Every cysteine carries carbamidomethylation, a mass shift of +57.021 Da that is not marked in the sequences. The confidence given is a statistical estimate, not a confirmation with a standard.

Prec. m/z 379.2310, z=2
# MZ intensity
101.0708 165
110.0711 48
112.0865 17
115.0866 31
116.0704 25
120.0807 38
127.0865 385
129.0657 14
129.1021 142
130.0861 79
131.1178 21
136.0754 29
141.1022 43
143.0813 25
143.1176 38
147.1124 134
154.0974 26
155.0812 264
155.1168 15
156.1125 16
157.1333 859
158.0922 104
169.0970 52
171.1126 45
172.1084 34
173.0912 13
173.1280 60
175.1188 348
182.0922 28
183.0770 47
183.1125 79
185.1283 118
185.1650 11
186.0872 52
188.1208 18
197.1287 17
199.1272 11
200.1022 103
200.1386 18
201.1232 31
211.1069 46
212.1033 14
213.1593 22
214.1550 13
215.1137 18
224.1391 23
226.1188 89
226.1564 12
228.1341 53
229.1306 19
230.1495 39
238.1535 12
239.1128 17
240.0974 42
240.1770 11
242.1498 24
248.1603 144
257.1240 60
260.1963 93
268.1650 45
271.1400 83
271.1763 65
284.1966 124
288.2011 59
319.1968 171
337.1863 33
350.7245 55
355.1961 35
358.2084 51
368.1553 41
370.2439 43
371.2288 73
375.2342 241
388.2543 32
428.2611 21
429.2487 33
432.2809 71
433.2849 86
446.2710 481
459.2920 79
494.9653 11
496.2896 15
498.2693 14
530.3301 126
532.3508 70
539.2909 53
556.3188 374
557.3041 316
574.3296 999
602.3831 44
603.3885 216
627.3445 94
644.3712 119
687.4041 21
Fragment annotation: y(1) = 147.1124 | y(2) = 260.1963 | y(3) = 388.2543 | y(4) = 459.2920 | y(4)²⁺ = 230.1495 | y(5) = 530.3301 | y(6) = 644.3712 | b(2) = 228.1341 | b(5) = 498.2693 | y(1)-H2O = 129.1021 | y(1)-NH3 = 130.0861 | y(3)-H2O = 370.2439 | y(3)-NH3 = 371.2288 | y(6)-NH3 = 627.3445 | b(2)-NH3 = 211.1069 | a(2) = 200.1386 | a(3) = 271.1763 | immonium Q = 101.0708
Likeliest peptide: LNAAQLK [90%]
Molecular formula: C33H60N10O10
Theoretical neutral mass: 756.4494 Da
Error: -2.6 ppm
Explained intensity: 16%
Backbone bonds with an ion: 6 of 6
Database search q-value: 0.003
Measured neutral mass: 756.447 Da

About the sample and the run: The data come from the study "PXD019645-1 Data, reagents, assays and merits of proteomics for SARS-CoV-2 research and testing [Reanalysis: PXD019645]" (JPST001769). For digestion, trypsin was used. Spectrometer: Orbitrap Fusion Lumos.